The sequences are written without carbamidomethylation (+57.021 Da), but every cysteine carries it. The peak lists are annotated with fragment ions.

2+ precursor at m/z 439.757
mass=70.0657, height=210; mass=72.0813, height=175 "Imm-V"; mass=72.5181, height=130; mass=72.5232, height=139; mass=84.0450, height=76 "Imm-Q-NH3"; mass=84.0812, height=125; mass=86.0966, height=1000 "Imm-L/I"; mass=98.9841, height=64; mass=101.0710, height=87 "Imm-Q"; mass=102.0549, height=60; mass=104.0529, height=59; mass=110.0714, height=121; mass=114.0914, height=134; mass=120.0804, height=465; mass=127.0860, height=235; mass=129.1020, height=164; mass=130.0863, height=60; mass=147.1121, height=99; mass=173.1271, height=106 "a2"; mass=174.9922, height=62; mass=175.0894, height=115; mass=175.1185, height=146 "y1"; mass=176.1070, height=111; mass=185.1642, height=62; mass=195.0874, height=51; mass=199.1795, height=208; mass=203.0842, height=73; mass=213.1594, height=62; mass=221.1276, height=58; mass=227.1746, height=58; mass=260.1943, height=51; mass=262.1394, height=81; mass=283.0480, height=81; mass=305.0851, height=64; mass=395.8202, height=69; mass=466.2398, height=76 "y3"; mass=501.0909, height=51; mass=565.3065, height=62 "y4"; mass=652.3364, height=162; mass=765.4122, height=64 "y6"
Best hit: LSLVYQR
Match probability: 0.65
Also possible: LLSVYQR (confidence 0.10)
Observed mass: 877.499 Da

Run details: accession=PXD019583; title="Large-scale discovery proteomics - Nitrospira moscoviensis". The biological material was derived from Nitrospira moscoviensis. Peptides were generated by digestion with trypsin. The experiment used Q Exactive as its mass spectrometer.